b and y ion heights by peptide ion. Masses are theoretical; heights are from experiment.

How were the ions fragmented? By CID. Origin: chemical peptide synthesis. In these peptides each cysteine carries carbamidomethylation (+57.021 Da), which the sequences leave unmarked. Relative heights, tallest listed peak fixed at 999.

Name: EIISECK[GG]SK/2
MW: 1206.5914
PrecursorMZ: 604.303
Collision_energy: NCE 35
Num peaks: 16
234.145 60 y2
243.134 200 b2
356.218 70 b3
426.698 220 y6²⁺
443.250 30 b4
476.283 90 y3
483.240 769 y7²⁺
539.782 40 y8²⁺
572.293 50 b5
636.313 410 y4
732.323 20 b6
765.356 250 y5
852.388 999 y6
965.472 390 y7
974.461 40 b7
1061.493 40 b8

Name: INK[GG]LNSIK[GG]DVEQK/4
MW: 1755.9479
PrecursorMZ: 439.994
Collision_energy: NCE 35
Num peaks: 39
147.113 60 y1
202.611 20 y3²⁺
228.134 140 b2
235.640 60 b3²⁺
252.145 60 y4²⁺
275.171 110 y2
292.182 260 b4²⁺
309.658 30 y5²⁺
325.182 40 y7³⁺
349.203 160 b5²⁺
354.193 50 y8³⁺
380.556 90 b8³⁺
392.719 170 b6²⁺
404.214 250 y3
418.898 190 b9³⁺
429.902 80 y10³⁺
430.727 460 y6²⁺
449.261 20 b7²⁺
451.921 40 b10³⁺
470.272 110 b3
487.269 390 y7²⁺
494.935 80 b11³⁺
503.282 180 y4
510.614 270 y11³⁺
530.785 490 y8²⁺
537.621 130 b12³⁺
548.629 589 y12³⁺
570.330 70 b8²⁺
583.356 120 b4
587.807 999 y9²⁺
618.309 210 y5
627.844 40 b9²⁺
644.349 70 y10²⁺
677.378 10 b10²⁺
697.399 20 b5
741.899 10 b11²⁺
765.418 10 y11²⁺
784.431 20 b6
860.447 50 y6

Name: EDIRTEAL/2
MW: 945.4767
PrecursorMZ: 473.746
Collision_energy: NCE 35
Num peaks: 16
203.139 999 y2
245.077 129 b2
332.182 64 y3
351.711 64 y6²⁺
358.161 97 b3
372.680 161 b6²⁺
408.198 838 b7²⁺
409.224 322 y7²⁺
433.229 226 y4
514.262 97 b4
589.330 322 y5
615.310 64 b5
702.414 193 y6
744.352 387 b6
815.389 644 b7
817.441 32 y7

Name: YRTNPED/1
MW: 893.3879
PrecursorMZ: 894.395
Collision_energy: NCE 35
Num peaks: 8
320.172 130 b2
360.140 240 y3
421.219 50 b3
474.183 50 y4
535.262 390 b4
632.315 70 b5
731.332 20 y6
761.358 999 b6

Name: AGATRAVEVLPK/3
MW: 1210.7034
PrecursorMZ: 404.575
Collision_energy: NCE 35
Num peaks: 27
129.066 90 b2
147.113 30 y1
200.103 40 b3
228.663 20 y4²⁺
229.130 30 b5²⁺
244.166 90 y2
264.648 30 b6²⁺
293.184 20 y5²⁺
301.151 90 b4
314.182 100 b7²⁺
342.718 40 y6²⁺
357.250 70 y3
378.237 10 y7²⁺
378.704 60 b8²⁺
428.238 40 b9²⁺
456.318 210 y4
457.252 90 b5
484.780 40 b10²⁺
506.811 579 y9²⁺
528.289 60 b6
533.306 90 b11²⁺
542.330 999 y10²⁺
570.840 939 y11²⁺
585.361 250 y5
627.357 40 b7
684.429 10 y6
756.400 20 b8

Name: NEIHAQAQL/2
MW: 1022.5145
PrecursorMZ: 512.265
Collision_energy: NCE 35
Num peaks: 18
244.093 80 b2
260.160 60 y2
331.198 90 y3
357.177 50 b3
382.688 100 b7²⁺
390.722 130 y7²⁺
446.717 999 b8²⁺
455.243 60 y8²⁺
459.256 40 y4
494.236 959 b4
530.293 30 y5
565.273 30 b5
667.352 90 y6
693.331 220 b6
764.369 180 b7
780.436 120 y7
892.427 120 b8
909.479 10 y8

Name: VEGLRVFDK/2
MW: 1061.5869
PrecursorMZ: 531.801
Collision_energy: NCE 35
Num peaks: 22
229.118 160 b2
254.642 20 y4²⁺
262.140 100 y2
286.140 70 b3
327.700 10 b6²⁺
332.692 20 y5²⁺
389.235 40 y6²⁺
399.224 70 b4
401.235 80 b7²⁺
409.208 80 y3
417.745 689 y7²⁺
458.748 70 b8²⁺
482.267 460 y8²⁺
508.277 140 y4
555.325 140 b5
654.393 230 b6
664.378 999 y5
777.462 50 y6
801.462 230 b7
834.483 569 y7
916.489 619 b8
963.526 70 y8

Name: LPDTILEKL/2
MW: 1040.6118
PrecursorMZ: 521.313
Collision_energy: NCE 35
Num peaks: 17
211.144 50 b2
260.197 70 y2
326.171 50 b3
389.239 40 y3
416.245 20 y7²⁺
427.219 50 b4
455.766 440 b8²⁺
464.771 999 y8²⁺
502.324 130 y4
540.303 50 b5
615.408 60 y5
653.387 40 b6
716.455 80 y6
782.429 140 b7
831.482 200 y7
910.524 100 b8
928.535 140 y8

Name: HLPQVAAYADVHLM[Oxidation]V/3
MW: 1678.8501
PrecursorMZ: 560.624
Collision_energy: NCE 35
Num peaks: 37
174.605 13 b3²⁺
238.634 40 b4²⁺
251.150 27 b2
265.122 80 y2
288.169 93 b5²⁺
307.670 13 y5²⁺
323.687 573 b6²⁺
348.203 13 b3
359.206 506 b7²⁺
365.184 40 y6²⁺
378.206 93 y3
400.702 80 y7²⁺
440.737 653 b8²⁺
476.262 493 b4
482.234 320 y8²⁺
515.265 400 y4
517.752 253 y9²⁺
533.769 240 b10²⁺
553.271 80 y10²⁺
575.330 253 b5
583.304 240 b11²⁺
602.805 53 y11²⁺
614.333 133 y5
646.367 253 b6
651.833 200 b12²⁺
666.834 13 y12²⁺
708.375 200 b13²⁺
717.404 573 b7
729.360 346 y6
771.903 27 y14²⁺
781.893 999 b14²⁺
800.397 506 y7
880.468 27 b8
963.460 293 y8
1034.498 147 y9
1066.532 13 b10
1105.535 27 y10

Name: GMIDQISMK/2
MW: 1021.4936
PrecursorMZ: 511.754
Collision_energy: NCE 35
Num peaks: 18
147.113 30 y1
189.069 260 b2
278.153 130 y2
302.153 160 b3
303.668 40 y5²⁺
361.181 10 y6²⁺
365.185 460 y3
417.180 100 b4
417.723 879 y7²⁺
478.269 160 y4
483.243 160 y8²⁺
545.239 70 b5
606.328 140 y5
658.323 340 b6
721.355 929 y6
745.355 110 b7
834.439 999 y7
876.395 210 b8

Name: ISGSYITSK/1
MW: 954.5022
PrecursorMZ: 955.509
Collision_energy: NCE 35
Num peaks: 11
335.193 779 y3
345.177 100 b4
448.277 719 y4
508.240 859 b5
611.340 380 y5
621.324 509 b6
698.372 220 y6
722.372 220 b7
755.393 999 y7
809.404 300 b8
842.425 500 y8

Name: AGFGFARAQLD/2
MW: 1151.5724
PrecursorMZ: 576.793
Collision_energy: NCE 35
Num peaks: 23
247.129 120 y2
276.134 20 b3
301.666 10 y5²⁺
333.156 30 b4
375.187 20 y3
389.703 10 b8²⁺
410.719 10 y7²⁺
439.230 40 y8²⁺
446.225 60 y4
453.733 160 b9²⁺
480.224 100 b5
510.275 999 b10²⁺
512.764 200 y9²⁺
541.275 70 y10²⁺
551.261 60 b6
602.326 80 y5
673.363 180 y6
707.362 90 b7
778.399 80 b8
820.431 100 y7
877.453 120 y8
906.458 360 b9
1019.542 20 b10

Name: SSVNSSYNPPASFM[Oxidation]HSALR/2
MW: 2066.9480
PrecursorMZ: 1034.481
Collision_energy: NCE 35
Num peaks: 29
359.240 20 y3
446.272 10 y4
475.215 20 b5
566.782 20 y10²⁺
583.331 60 y5
615.308 70 y11²⁺
672.330 30 y12²⁺
725.310 20 b7
730.366 20 y6
753.862 10 y13²⁺
797.378 20 y14²⁺
839.353 80 b8
840.894 10 y15²⁺
855.365 10 b16²⁺
877.435 60 y7
890.883 10 b17²⁺
897.915 60 y16²⁺
936.406 20 b9
964.467 80 y8
990.965 50 y18²⁺
1104.496 50 b11
1132.557 130 y10
1191.528 20 b12
1229.609 999 y11
1343.652 190 y12
1506.716 30 y13
1593.748 20 y14
1622.690 30 b15
1893.844 20 b18

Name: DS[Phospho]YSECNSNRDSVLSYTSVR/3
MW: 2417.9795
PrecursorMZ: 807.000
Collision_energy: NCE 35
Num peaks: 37
274.187 42 y2
283.033 10 b2
361.219 94 y3
413.227 42 y7²⁺
446.096 21 b3
462.267 250 y4
506.277 21 y9²⁺
533.128 52 b4
563.791 83 y10²⁺
625.330 458 y5
641.841 114 y11²⁺
647.214 42 b10²⁺
662.171 42 b5
698.863 52 y12²⁺
704.727 114 b11²⁺
712.362 978 y6
742.379 167 y13²⁺
748.243 83 b12²⁺
797.777 146 b13²⁺
799.400 94 y14²⁺
825.446 999 y7
854.319 156 b14²⁺
879.415 302 y15²⁺
897.835 104 b15²⁺
924.515 125 y8
936.244 52 b7
943.937 146 y16²⁺
979.367 62 b16²⁺
987.453 333 y17²⁺
1011.547 83 y9
1023.276 21 b8
1029.891 62 b17²⁺
1068.984 42 y18²⁺
1073.407 42 b18²⁺
1122.941 21 b19²⁺
1126.574 52 y10
1137.319 21 b9